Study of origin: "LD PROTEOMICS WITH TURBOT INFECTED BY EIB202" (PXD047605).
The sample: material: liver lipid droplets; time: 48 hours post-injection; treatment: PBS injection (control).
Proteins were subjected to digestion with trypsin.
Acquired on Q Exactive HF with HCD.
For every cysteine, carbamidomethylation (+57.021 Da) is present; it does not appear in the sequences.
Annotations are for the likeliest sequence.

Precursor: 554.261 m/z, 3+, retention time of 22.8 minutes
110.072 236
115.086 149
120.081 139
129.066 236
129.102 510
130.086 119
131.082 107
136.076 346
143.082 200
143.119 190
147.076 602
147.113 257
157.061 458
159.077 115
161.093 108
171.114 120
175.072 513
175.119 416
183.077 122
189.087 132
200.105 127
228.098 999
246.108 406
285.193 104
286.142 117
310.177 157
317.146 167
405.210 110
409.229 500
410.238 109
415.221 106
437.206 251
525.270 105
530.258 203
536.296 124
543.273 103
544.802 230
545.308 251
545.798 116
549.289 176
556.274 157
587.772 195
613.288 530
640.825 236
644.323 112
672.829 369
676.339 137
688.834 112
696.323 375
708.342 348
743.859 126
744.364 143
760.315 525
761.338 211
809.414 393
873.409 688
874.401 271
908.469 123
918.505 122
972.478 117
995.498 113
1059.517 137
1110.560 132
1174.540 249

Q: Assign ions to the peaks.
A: 175.12 y1+, 409.23 y3+, 556.27 y4+, 613.29 y5+, 760.32 y6+, 873.41 y7+, 437.21 y7++, 972.48 y8+, 1059.52 y9+, 530.26 y9++, 1174.54 y10+, 587.77 y10++, 672.83 y12++, 708.34 y13++, 743.86 y14++, 175.07 b2+, 246.11 b3+, 317.15 b4+, 549.29 y5-CH4SO+, 696.32 y6-CH4SO+, 809.41 y7-CH4SO+, 405.21 y7-CH4SO++, 640.83 y12-CH4SO++, 157.06 b2-H2O+, 228.10 b3-H2O+, 147.08 a2+, 115.09 int AA-CO, 129.07 int AG, 131.08 int SA-CO, 143.08 int AA, 143.12 int GI-CO, 159.08 int SA, 171.11 int GI, 200.11 int AAG, 286.14 int GID, 415.22 int IDSV, 110.07 imm. H, 744.36 y14++ isotope

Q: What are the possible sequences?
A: SSAAGIDSVIM(ox)GM(ox)PHR
Confidence in the match: 90%

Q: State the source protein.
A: 2-oxoglutarate dehydrogenase complex component E1 (F2P81_020253, A0A6A4S8P2), residues 2219 to 2234 (other genes whose proteins hold it: 2).

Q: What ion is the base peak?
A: m/z 228.098: b3-H2O+, the first 3 residues (SSA), charge 1+ after loss of water.

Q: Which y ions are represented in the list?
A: y1, y3, y4, y5, y6, y7, y8, y9, y10, y12, y13 and y14.